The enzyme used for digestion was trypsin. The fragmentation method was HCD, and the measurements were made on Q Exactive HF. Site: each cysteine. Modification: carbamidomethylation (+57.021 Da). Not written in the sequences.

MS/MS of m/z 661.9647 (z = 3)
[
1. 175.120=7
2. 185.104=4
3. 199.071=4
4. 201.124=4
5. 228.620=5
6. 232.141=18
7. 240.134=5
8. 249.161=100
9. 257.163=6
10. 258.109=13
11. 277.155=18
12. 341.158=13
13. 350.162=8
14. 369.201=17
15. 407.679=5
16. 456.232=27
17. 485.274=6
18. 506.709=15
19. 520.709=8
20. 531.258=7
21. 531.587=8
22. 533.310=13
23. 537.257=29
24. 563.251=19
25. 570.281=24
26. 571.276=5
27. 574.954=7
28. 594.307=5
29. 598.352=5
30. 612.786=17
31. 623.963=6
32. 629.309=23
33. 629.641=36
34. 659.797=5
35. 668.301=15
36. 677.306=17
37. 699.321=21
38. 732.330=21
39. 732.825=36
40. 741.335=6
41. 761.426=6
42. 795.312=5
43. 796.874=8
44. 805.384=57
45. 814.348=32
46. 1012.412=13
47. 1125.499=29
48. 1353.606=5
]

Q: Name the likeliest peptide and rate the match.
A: YIKQEVLS[Phospho]EDENSHGR
Reliability: 99%

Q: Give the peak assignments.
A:
| m/z | ion |
|---|---|
| 175.120 | y(1) |
| 185.104 | y(3)^2+ |
| 228.620 | y(4)^2+ |
| 232.141 | y(2) |
| 249.161 | a(2) |
| 257.163 | int KQ |
| 258.109 | int QE |
| 277.155 | b(2) |
| 341.158 | y(6)-H2O^2+ |
| 350.162 | y(6)^2+ |
| 369.201 | y(3) |
| 407.679 | y(7)^2+ |
| 456.232 | y(4) |
| 485.274 | int KQEV |
| 506.709 | y(9)-H3PO4^2+ |
| 533.310 | b(4) |
| 563.251 | y(10)-H3PO4^2+ |
| 570.281 | y(5) |
| 594.307 | b(10)-H3PO4^2+ |
| 612.786 | y(11)-H3PO4^2+ |
| 629.309 | p-H3PO4^3+ |
| 629.641 | p-H3PO4^3+ iso1 |
| 677.306 | y(12)-H3PO4^2+ |
| 699.321 | y(6) |
| 741.335 | y(13)-H3PO4^2+ |
| 761.426 | b(6) |
| 805.384 | y(14)-H3PO4^2+ |
| 814.348 | y(7) |
| 1012.412 | y(9)-H3PO4 |
| 1125.499 | y(10)-H3PO4 |
| 1353.606 | y(12)-H3PO4 |

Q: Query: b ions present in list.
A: b2, b4 and b6.

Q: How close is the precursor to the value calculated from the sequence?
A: The calculated value is m/z 661.9651, and the resulting error is -0.6 ppm.

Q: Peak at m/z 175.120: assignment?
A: m/z 175.120 is labelled y(1), which refers to the last residue (R), charge 1+.